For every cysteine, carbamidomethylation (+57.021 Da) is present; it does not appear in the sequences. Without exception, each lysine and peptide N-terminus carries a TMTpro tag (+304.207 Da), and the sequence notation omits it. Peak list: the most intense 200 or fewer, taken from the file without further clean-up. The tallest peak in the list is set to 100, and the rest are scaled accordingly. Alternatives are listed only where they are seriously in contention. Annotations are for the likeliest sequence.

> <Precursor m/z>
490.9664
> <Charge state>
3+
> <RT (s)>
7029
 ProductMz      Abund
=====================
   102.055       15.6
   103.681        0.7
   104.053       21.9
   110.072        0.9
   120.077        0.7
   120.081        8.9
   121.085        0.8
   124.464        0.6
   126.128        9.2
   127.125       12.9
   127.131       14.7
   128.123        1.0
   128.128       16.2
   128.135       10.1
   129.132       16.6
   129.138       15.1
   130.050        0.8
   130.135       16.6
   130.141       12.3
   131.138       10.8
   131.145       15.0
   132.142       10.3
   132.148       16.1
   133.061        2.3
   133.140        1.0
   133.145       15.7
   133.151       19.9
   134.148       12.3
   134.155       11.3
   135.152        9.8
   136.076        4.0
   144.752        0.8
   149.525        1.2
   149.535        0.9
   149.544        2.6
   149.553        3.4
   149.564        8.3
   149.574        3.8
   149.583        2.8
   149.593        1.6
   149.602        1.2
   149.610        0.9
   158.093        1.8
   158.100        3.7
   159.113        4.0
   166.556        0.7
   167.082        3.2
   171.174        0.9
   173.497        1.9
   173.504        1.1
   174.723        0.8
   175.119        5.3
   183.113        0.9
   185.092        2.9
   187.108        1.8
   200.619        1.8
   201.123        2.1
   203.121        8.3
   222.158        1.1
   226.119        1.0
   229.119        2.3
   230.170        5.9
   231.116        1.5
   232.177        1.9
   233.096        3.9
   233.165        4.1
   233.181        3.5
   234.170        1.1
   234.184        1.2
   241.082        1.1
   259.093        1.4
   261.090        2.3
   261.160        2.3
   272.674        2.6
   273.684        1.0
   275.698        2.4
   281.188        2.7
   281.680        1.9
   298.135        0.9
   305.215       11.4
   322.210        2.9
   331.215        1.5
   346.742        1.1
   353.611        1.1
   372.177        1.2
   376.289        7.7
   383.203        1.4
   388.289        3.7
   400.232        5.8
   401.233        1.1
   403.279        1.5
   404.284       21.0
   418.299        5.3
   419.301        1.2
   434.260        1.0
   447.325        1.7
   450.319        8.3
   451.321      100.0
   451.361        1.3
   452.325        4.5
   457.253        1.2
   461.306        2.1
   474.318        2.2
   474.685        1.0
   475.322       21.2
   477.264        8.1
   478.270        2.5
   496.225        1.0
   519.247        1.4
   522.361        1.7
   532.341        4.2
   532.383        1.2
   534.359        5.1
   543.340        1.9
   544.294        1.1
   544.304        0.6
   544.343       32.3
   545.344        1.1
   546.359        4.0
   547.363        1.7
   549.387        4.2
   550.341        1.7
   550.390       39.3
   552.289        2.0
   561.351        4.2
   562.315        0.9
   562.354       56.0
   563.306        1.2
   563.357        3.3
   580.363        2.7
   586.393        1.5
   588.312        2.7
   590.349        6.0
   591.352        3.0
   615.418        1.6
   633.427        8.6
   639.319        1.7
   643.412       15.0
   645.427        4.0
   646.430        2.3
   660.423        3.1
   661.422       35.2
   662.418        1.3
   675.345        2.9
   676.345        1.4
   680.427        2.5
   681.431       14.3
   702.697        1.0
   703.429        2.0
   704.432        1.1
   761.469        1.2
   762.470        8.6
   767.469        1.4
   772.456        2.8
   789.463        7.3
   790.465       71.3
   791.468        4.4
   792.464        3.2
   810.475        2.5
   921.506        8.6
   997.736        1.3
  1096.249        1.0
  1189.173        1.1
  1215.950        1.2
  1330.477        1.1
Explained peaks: immonium E at 102.055, immonium M at 104.053, tag reporter at 126.128, tag reporter at 127.125, tag reporter at 127.131, tag reporter at 128.123, tag reporter at 128.128, tag reporter at 128.135, tag reporter at 129.132, tag reporter at 129.138, tag reporter at 130.135, tag reporter at 130.141, tag reporter at 131.138, tag reporter at 131.145, tag reporter at 132.142, tag reporter at 132.148, tag reporter at 133.140, tag reporter at 133.145, tag reporter at 133.151, tag reporter at 134.148, tag reporter at 134.155, tag reporter at 135.152, int SV-28 at 159.113, int SV at 187.108, int VE-28 at 201.123, int MV-28 at 203.121, int VE at 229.119, int MV at 231.116, int EM-28 at 233.096, int EM at 261.090, y2^2 at 275.698, tag ion at 305.215, a1 at 376.289, b1 at 404.284, a2 at 447.325, y1 at 451.321, y1 iso1 at 452.325, b2 at 475.322, y2-18 at 532.383, a3 at 534.359, b3-18 at 544.343, b3-18 iso1 at 545.344, y2 at 550.390, b3 at 562.354, b3 iso1 at 563.357, a4 at 633.427, b4-18 at 643.412, b4 at 661.422, y3 at 681.431, a5 at 762.470, b5-18 at 772.456, b5 at 790.465, b5 iso1 at 791.468, y4-18 at 792.464, y4 at 810.475, b6 at 921.506
Best hit: VASVEMVK (firm)
Molecular formula: C53[13C]14H117N11[15N]4O18S
Share of listed intensity explained: 76%
Bonds covered: 7 of 7
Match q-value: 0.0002
Protein: Asparagine synthetase [glutamine-hydrolyzing] (Asns, Q61024)
Taxon: Mus musculus
Precursor neutral mass: 1469.877 Da

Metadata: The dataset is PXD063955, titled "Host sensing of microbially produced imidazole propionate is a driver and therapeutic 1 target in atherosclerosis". Sample organism: Mus musculus. Digestion protease: trypsin. Fragmentation by HCD; spectra measured on Orbitrap Fusion.